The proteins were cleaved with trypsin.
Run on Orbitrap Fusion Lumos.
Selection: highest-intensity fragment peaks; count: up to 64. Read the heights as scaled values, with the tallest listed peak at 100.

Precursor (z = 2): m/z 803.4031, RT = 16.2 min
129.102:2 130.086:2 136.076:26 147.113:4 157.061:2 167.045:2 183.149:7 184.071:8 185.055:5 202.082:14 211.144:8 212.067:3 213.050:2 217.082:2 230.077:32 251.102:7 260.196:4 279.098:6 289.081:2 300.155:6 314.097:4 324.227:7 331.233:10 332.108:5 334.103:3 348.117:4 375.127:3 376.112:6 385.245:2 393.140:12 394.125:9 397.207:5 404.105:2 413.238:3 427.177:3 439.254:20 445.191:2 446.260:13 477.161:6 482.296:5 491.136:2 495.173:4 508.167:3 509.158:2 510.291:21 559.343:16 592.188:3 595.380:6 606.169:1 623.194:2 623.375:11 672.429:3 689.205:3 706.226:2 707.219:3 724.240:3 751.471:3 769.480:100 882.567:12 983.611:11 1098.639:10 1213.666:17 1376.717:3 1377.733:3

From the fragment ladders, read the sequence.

The 2+ precursor ion, m/z 803.4031, has neutral mass 1604.792 Da.

Stepping through the y ions from the C-terminus, beginning from water plus a proton (19.018):
y1 147.113: +128.095 = K
y2 260.196: +113.083 = L/I
y3 331.233: +71.037 = A
y4 446.260: +115.027 = D
y5 559.343: +113.083 = L/I
y6 672.429: +113.086 = L/I
y7 769.480: +97.051 = P
y8 882.567: +113.087 = L/I
y9 983.611: +101.044 = T
y10 1098.639: +115.028 = D
y11 1213.666: +115.027 = D
y12 1376.717: +163.051 = Y
Remainder from the last y ion to MH+: 229.08 = a mass that would fit D + N

b ladder, read from the N-terminal end, beginning with a proton (1.007):
b2 230.077: +229.070 = a mass that would fit D + N
b3 393.140: +163.063 = Y
b4 508.167: +115.027 = D
b5 623.194: +115.027 = D
b6 724.240: +101.046 = T

Putting the steps together: <229.070>YDDTLPLLDALK. This is not a full sequence. I and L are not distinguished.

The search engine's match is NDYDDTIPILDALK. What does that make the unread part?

229.070 = ND (calculated 229.070)
Whole peptide: calculated 1604.793 Da, measured 1604.792.

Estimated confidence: 99%
Peak annotations:
y1-H2O: 129.102
y1-NH3: 130.086
imm. Y: 136.076
y1: 147.113
int(IP-CO): 183.149
a2: 202.082
int(IP): 211.144
b2-H2O: 212.067
b2-NH3: 213.050
int(DT): 217.082
b2: 230.077
int(DY-CO): 251.102
y2: 260.196
int(DY): 279.098
int(LDA): 300.155
int(DDT-H2O): 314.097
int(IPI): 324.227
y3: 331.233
int(DDT): 332.108
b3-H2O: 375.127
b3-NH3: 376.112
y7++: 385.245
b3: 393.140
int(DYD): 394.125
int(ILDA): 413.238
int(PILD): 439.254
int(DDTI): 445.191
y4: 446.260
b4-NH3: 491.136
int(YDDT): 495.173
b4: 508.167
int(PILDA): 510.291
y5: 559.343
b5-NH3: 606.169
b5: 623.194
int(PILDAL): 623.375
y6: 672.429
b6-H2O: 706.226
b6-NH3: 707.219
b6: 724.240
y7-H2O: 751.471
y7: 769.480
y8: 882.567
y9: 983.611
y10: 1098.639
y11: 1213.666
y12: 1376.717